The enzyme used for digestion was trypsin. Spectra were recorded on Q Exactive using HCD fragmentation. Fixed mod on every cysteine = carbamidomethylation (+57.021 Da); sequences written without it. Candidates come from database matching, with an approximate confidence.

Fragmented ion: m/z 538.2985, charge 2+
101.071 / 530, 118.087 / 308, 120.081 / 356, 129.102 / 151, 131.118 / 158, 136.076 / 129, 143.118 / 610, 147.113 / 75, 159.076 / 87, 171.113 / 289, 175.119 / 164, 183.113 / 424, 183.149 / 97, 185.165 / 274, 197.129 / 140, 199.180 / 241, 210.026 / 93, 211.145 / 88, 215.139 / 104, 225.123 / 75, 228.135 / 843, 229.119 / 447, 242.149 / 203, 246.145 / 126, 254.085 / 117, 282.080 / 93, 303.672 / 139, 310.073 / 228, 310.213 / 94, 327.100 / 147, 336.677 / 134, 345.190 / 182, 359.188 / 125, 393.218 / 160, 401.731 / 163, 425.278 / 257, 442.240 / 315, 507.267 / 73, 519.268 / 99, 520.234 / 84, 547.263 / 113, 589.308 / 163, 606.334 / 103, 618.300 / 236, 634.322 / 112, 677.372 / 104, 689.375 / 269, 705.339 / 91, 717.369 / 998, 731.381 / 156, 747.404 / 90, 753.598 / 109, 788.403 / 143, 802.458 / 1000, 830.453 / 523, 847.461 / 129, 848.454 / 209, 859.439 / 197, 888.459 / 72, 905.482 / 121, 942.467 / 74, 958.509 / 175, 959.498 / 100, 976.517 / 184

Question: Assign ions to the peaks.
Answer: y1 = 118.087, y2 = 246.145, y7 = 905.482, y8 = 976.517, b2 = 171.113, b4 = 442.240, b5 = 589.308, b6 = 717.369, b6^2 = 359.188, b7 = 830.453, b8 = 958.509, y2-H2O = 228.135, y2-NH3 = 229.119, y7-NH3 = 888.459, y8-NH3 = 959.498, a2 = 143.118, a6 = 689.375, a7 = 802.458, DRFQ internal = 547.263, Imm-Q = 101.071, Imm-F = 120.081

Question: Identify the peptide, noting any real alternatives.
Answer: VADRFQLQV
Match probability: 0.99

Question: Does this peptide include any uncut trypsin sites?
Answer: The sequence shows 1: after R4.

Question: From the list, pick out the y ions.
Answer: y1, y2, y7 and y8.

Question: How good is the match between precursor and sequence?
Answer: The calculated m/z comes out at 538.2984, for an error of +0.2 ppm.

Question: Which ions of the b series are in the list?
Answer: b2, b4, b5, b6, b7 and b8.